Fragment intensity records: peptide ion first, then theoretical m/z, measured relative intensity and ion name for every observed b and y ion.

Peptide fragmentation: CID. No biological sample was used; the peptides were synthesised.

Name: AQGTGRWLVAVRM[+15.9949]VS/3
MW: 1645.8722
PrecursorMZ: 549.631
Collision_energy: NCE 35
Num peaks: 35
200.103 6 b2
205.118 1 y2
257.124 1 b3
286.151 1 b6^2
304.165 1 y5^2
339.684 4 y6^2
352.154 1 y3
358.172 1 b4
379.191 1 b7^2
389.218 5 y7^2
415.194 1 b5
435.733 9 b8^2
445.760 2 y8^2
485.267 20 b9^2
508.255 9 y4
520.785 19 b10^2
570.320 4 b11^2
571.295 5 b6
607.323 12 y5
616.850 1 y10^2
645.361 5 y11^2
648.370 3 b12^2
678.360 21 y6
695.885 5 y12^2
721.888 18 b13^2
724.396 100 y13^2
757.374 1 b7
771.422 36 b14^2
777.429 11 y7
788.425 1 y14^2
870.458 4 b8
890.513 1 y8
969.526 2 b9
1040.564 1 b10
1076.592 1 y9

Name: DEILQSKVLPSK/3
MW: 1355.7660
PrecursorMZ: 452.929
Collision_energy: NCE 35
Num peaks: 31
147.113 3 y1
166.102 1 y3^2
222.644 1 y4^2
234.145 1 y2
245.077 24 b2
272.179 1 y5^2
331.198 9 y3
336.226 1 y6^2
358.161 7 b3
379.742 7 y7^2
407.719 5 b7^2
443.771 33 y8^2
444.282 32 y4
457.253 1 b8^2
471.245 2 b4
500.314 84 y9^2
513.795 2 b9^2
543.350 8 y5
556.856 100 y10^2
562.322 1 b10^2
599.304 2 b5
605.838 2 b11^2
621.377 8 y11^2
671.445 1 y6
686.336 1 b6
758.477 3 y7
814.430 1 b7
886.536 1 y8
913.499 1 b8
1026.583 1 b9
1112.704 1 y10

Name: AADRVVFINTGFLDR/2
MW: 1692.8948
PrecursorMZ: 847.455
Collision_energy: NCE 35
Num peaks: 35
258.108 1 b3
290.146 1 y2
380.211 1 b7^2
403.230 1 y3
414.210 6 b4
436.753 1 b8^2
468.251 2 y8^2
513.278 2 b5
541.785 1 y9^2
544.298 1 b10^2
550.298 2 y4
572.809 1 b11^2
591.319 1 y10^2
607.320 4 y5
612.346 5 b6
646.343 1 b12^2
702.885 1 b13^2
708.367 4 y6
718.904 100 y12^2
759.415 6 b7
760.399 2 b14^2
776.418 4 y13^2
811.936 1 y14^2
822.410 10 y7
872.499 8 b8
935.495 11 y8
986.542 6 b9
1082.563 23 y9
1087.589 3 b10
1144.611 4 b11
1181.631 18 y10
1280.700 14 y11
1291.679 5 b12
1404.763 2 b13
1519.790 32 b14

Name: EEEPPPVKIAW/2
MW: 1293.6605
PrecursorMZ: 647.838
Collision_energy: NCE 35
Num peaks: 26
205.097 34 y1
259.092 4 b2
276.134 21 y2
357.221 3 y6^2
388.135 20 b3
389.218 5 y3
405.747 12 y7^2
454.274 100 y8^2
485.188 1 b4
510.274 9 b9^2
517.313 24 y4
518.795 16 y9^2
545.793 36 b10^2
582.241 5 b5
583.316 4 y10^2
616.382 11 y5
679.293 2 b6
713.434 15 y6
778.362 7 b7
810.487 22 y7
906.457 4 b8
907.540 89 y8
1019.541 15 b9
1036.583 5 y9
1090.578 54 b10
1165.625 1 y10

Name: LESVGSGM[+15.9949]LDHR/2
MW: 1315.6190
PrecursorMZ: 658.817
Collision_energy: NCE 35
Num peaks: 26
243.134 13 b2
312.178 53 y2
330.166 8 b3
372.677 1 y6^2
416.193 3 y7^2
427.205 7 y3
429.234 2 b4
444.703 14 y8^2
486.256 2 b5
494.237 18 y9^2
537.753 100 y10^2
540.289 9 y4
573.288 2 b6
602.275 14 y11^2
630.309 3 b7
687.324 5 y5
744.346 23 y6
777.345 1 b8
831.378 25 y7
888.399 83 y8
890.429 3 b9
987.468 13 y9
1005.456 18 b10
1074.500 24 y10
1142.515 8 b11
1203.542 1 y11

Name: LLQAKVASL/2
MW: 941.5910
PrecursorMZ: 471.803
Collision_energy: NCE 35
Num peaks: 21
219.134 19 y2
227.175 43 b2
259.171 3 y5^2
277.687 1 b5^2
290.171 2 y3
327.221 2 b6^2
355.234 25 b3
358.719 77 y7^2
362.739 3 b7^2
389.239 4 y4
406.255 25 b8^2
415.261 19 y8^2
426.271 15 b4
517.334 15 y5
554.366 4 b5
588.372 51 y6
653.434 4 b6
716.430 100 y7
724.472 26 b7
811.504 12 b8
829.514 3 y8

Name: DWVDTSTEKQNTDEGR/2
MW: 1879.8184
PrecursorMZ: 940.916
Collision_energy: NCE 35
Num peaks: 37
302.114 8 b2
361.183 29 y3
401.182 4 b3
474.231 1 y8^2
476.210 5 y4
516.209 5 b4
538.752 1 y9^2
577.258 8 y5
589.276 5 y10^2
617.257 7 b5
632.792 5 y11^2
652.791 2 b11^2
683.316 43 y12^2
691.301 26 y6
703.315 1 b12^2
704.289 2 b6
740.829 29 y13^2
790.363 36 y14^2
805.336 2 b7
819.359 32 y7
853.861 1 b15^2
883.403 100 y15^2
934.379 1 b8
947.454 26 y8
1062.474 2 b9
1076.497 20 y9
1177.544 21 y10
1190.532 8 b10
1264.576 29 y11
1304.575 3 b11
1365.624 13 y12
1405.623 4 b12
1480.651 19 y13
1520.650 24 b13
1579.719 3 y14
1649.693 5 b14
1706.714 1 b15